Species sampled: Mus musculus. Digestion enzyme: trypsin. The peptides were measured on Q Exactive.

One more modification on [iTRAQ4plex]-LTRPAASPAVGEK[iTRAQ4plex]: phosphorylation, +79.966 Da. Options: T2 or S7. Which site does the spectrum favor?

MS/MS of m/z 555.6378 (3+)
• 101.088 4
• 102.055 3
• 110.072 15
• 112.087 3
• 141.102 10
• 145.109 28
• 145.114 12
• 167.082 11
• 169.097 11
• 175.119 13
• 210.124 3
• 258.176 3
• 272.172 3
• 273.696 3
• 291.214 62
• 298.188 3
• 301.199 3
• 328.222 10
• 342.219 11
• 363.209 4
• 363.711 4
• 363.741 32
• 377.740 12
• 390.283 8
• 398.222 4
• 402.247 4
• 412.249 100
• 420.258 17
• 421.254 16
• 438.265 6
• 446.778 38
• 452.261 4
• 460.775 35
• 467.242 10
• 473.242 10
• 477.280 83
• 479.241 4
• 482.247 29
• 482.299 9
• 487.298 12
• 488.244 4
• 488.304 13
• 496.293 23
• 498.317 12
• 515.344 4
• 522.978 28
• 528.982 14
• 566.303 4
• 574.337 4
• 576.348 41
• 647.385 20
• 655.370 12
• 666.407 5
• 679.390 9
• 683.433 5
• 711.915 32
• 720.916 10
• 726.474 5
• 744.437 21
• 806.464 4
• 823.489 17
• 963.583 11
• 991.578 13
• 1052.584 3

The observation of b5²⁺ at 342.219, b6²⁺ at 377.740 and b5 at 683.433 is consistent with S7 and inconsistent with T2. The modification lies on S7, hence [iTRAQ4plex]-LTRPAAS[Phospho]PAVGEK[iTRAQ4plex].

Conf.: 0.99
Ions assigned:
- b7-H3PO4²⁺, 412.249
- y3, 477.280
- y1, 291.214
- y4, 576.348
- b8-H3PO4²⁺, 460.775
- parent-H3PO4³⁺, 522.978
- whole tag, 145.109
- b9-H3PO4²⁺, 496.293
- y6, 744.437
- y5, 647.385
- y2, 420.258
- b7-H3PO4, 823.489
- b9-H3PO4, 991.578
- b3-NH3, 498.317
- y12-H3PO4²⁺, 655.370
- b6²⁺, 377.740
- int(PA), 169.097
- b5²⁺, 342.219
- int(PA-CO), 141.102
- b5-NH3, 666.407
- b5, 683.433
- b11-H3PO4²⁺, 574.337
- b3, 515.344
- y2-H2O, 402.247
- b3²⁺, 258.176
- immonium R-NH3, 112.087
- immonium E, 102.055
- y10-H3PO4, 1052.584
- b4-NH3²⁺, 298.188